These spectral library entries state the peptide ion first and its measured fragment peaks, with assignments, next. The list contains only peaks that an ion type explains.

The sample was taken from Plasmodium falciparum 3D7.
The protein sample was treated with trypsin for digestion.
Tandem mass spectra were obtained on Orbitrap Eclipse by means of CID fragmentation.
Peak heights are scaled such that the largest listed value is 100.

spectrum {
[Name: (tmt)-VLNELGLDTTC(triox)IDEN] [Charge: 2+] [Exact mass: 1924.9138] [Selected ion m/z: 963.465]
mz	RelativeIntensity	ion
329.238	11.4	b1
377.130	20.3	y3
442.322	14.5	b2
469.123	10.7	int. DTTC(triox)
556.366	11.1	b3
685.408	31.4	b4
798.492	100.0	b5
826.277	32.0	y7-NH3
843.303	6.8	y7
855.514	64.9	b6
940.319	8.2	y8-H2O
940.601	15.8	a7
968.598	50.6	b7
1083.625	30.0	b8
1110.429	9.7	y10-H2O
1128.436	22.2	y10
1184.673	11.0	b9
1285.721	26.9	b10
1436.714	7.0	b11
1484.608	6.6	y13
1532.776	5.7	b12-NH3
1549.800	49.2	b12
1597.690	11.3	y14
1664.828	8.0	b13
}
Confidence: highly likely